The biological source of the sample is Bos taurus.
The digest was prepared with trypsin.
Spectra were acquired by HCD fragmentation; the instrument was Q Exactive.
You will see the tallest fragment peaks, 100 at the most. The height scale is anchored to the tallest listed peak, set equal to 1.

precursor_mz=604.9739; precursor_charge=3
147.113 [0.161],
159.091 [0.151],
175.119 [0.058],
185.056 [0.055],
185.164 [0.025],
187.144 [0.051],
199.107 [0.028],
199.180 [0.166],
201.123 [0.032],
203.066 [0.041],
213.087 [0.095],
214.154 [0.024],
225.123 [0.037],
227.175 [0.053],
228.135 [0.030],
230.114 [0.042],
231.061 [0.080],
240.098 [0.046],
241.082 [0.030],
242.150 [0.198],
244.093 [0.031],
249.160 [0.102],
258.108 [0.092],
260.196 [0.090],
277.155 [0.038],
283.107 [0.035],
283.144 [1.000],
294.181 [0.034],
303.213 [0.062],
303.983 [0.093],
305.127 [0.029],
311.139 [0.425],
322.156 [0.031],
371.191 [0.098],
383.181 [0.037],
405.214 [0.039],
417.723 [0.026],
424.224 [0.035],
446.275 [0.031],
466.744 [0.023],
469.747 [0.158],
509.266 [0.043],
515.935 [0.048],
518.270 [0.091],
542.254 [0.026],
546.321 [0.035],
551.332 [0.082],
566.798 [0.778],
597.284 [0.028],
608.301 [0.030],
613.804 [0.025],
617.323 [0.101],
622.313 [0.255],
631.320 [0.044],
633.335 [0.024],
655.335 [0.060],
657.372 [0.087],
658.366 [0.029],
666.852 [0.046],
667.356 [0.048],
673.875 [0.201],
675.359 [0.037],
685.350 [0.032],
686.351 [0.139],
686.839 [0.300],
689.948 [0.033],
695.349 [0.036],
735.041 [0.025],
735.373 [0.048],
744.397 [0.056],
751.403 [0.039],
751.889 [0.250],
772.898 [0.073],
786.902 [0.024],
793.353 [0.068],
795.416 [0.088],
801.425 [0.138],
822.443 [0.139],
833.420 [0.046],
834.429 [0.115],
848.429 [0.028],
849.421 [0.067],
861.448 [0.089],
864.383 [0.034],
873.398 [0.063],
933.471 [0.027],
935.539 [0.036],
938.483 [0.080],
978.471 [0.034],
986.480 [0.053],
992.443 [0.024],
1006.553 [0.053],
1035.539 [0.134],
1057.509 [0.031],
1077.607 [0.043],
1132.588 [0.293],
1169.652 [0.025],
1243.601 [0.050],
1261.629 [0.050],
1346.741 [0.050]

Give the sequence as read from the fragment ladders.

The precursor's neutral mass is 1811.900 Da, given m/z 604.9739 and charge 3+.

The y ions, taken from the C-terminus, build up from water plus a proton (19.018):
y1 147.113: +128.095 = K
y2 260.196: +113.083 = L/I
y3 446.275: +186.079 = W
y5 657.372: +211.097 = a gap, perhaps N + P
y6 744.397: +87.025 = S
y7 801.425: +57.028 = G
y8 938.483: +137.058 = H
y9 1035.539: +97.056 = P
y10 1132.588: +97.049 = P
y11 1261.629: +129.041 = E
Gap from the last y ion to MH+: 551.28 = a gap (residues unknown)

b series, reading in from the N-terminus, initial value a proton (1.007):
b2 311.139: +310.132 = a gap, perhaps F + Y
b3 424.224: +113.085 = L/I

Given the precursor mass, the b ion at 424.224 and the y ion at 1261.629 break bonds that are 128.06 apart: Q

Combined: <gap 310.132>LQEPPHGS<gap 211.097>WLK. These steps give only the mass of each gap. Mass does not tell L from I, so L stands for either.

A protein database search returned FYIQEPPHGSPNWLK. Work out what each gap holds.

310.132 = FY (calculated 310.132)
211.097 = PN (calculated 211.096)
Whole peptide: calculated 1811.900 Da, measured 1811.900.

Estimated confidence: 0.99
Fragment matches: y1 (147.113), W immonium (159.091), int. IQ-28 (214.154), int. QE-28 (230.114), int. QE-18 (240.098), int. IQ (242.150), int. YI-28 (249.160), int. QE (258.108), y2 (260.196), int. YI (277.155), a2 (283.144), b2 (311.139), int. IQE (371.191), int. YIQ (405.214), b3 (424.224), y3 (446.275), y8^2 (469.747), y9-18^2 (509.266), y9^2 (518.270), y10^2 (566.798), y11-18^2 (622.313), y11^2 (631.320), y5 (657.372), y12-18^2 (686.351), y12-17^2 (686.839), y12^2 (695.349), y6 (744.397), y13^2 (751.889), y7 (801.425), y14^2 (833.420), y8 (938.483), y9 (1035.539), y10 (1132.588), y11 (1261.629)